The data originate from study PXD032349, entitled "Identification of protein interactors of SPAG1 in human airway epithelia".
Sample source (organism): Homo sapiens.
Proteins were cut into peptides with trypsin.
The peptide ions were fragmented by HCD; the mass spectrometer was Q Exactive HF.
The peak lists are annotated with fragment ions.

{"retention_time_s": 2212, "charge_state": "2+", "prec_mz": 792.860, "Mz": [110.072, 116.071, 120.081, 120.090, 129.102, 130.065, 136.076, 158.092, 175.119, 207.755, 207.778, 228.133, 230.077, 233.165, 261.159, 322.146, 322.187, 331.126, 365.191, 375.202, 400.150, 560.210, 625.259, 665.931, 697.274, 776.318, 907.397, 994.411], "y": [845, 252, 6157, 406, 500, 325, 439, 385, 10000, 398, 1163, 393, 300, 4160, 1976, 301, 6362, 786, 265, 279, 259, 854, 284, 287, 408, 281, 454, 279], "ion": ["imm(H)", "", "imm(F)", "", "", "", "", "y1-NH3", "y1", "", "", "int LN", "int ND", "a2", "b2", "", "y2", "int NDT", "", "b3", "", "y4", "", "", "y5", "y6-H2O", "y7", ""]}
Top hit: FLNDTSLPHSC(triox)FR, 85%
Modified residues: trioxidation on C11
Chemical formula: C68H101N19O23S
Theoretical neutral mass: 1583.7038 Da
Explained intensity: 87%
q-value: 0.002
Source protein: Unconventional myosin-Ib (MYO1B, O43795)
Residues the ladder does not order: F1-L2, D4-S6, L7-P8, S10-C11